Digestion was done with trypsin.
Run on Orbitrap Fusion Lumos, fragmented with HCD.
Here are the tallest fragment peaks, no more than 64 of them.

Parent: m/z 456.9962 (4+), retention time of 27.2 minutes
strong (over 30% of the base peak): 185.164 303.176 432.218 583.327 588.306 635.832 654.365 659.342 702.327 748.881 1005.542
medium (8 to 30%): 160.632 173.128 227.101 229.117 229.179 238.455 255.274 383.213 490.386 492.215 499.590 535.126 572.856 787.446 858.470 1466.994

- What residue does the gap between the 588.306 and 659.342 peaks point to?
  The spacing of 71.036 matches alanine (A), whose residue mass is 71.037.

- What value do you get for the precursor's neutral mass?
  That works out to 1823.956 Da: (m/z − 1.00728) × 4.

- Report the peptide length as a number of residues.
  Number of residues: 18.

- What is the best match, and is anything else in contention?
  VTKPEAGHFAKAGVEAGR (very high, 99%)

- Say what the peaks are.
  173.128 → a2
227.101 → int. PE
229.117 → int. VE
303.176 → y3
432.218 → y4
492.215 → int. PEAGH
499.590 → y15 3+
588.306 → y6
635.832 → y13 2+
659.342 → y7
748.881 → y15 2+
858.470 → y9
1005.542 → y10

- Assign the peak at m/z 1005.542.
  Identity of m/z 1005.542: y10 - the last 10 residues (FAKAGVEAGR), charge 1+.

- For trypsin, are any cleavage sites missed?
  The number of missed sites is 1: after K11.